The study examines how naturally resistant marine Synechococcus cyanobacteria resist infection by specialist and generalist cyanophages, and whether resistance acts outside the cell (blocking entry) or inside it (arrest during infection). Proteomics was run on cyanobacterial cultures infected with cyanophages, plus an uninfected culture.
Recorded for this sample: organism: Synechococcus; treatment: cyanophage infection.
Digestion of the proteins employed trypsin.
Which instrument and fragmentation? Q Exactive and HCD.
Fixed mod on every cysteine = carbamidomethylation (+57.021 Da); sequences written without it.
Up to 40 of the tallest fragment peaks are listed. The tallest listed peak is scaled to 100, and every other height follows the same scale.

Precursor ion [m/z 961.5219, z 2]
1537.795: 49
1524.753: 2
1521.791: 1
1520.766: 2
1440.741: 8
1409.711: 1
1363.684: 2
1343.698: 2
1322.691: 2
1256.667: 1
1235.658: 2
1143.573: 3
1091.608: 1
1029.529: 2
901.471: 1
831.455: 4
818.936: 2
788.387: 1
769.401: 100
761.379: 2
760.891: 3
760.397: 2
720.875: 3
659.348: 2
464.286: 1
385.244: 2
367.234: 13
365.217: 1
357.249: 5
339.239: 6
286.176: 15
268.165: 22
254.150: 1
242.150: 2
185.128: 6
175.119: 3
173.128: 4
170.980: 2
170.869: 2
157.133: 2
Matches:
1. IATVPPSLNGALEALNADR, 99%
Molecular formula: C83H140N24O28 | Share of listed intensity explained: 87% | Backbone bonds with an ion: 12 of 18 | Neutral mass: 1921.029 Da
Fragment ions:
1537.795: 49 = y15
1524.753: 2 = ?
1521.791: 1 = ?
1520.766: 2 = y15-NH3
1440.741: 8 = y14
1409.711: 1 = ?
1363.684: 2 = ?
1343.698: 2 = y13
1322.691: 2 = ?
1256.667: 1 = y12
1235.658: 2 = ?
1143.573: 3 = y11
1091.608: 1 = ?
1029.529: 2 = y10
901.471: 1 = y8
831.455: 4 = ?
818.936: 2 = y16^2
788.387: 1 = y7
769.401: 100 = y15^2
761.379: 2 = ?
760.891: 3 = y15-NH3^2
760.397: 2 = y15-H2O^2
720.875: 3 = y14^2
659.348: 2 = y6
464.286: 1 = b5-H2O
385.244: 2 = b4
367.234: 13 = b4-H2O
365.217: 1 = ?
357.249: 5 = a4
339.239: 6 = ?
286.176: 15 = b3
268.165: 22 = b3-H2O
254.150: 1 = ?
242.150: 2 = ?
185.128: 6 = b2
175.119: 3 = y1
173.128: 4 = ?
170.980: 2 = ?
170.869: 2 = ?
157.133: 2 = a2
Probable second peptide in the scan: AAVSADSSGSFIGGGELASLK (2+), giving 242.150 b3; 831.455 y9; 1091.608 y11; 1235.658 y13; 1322.691 y14; 1524.753 y16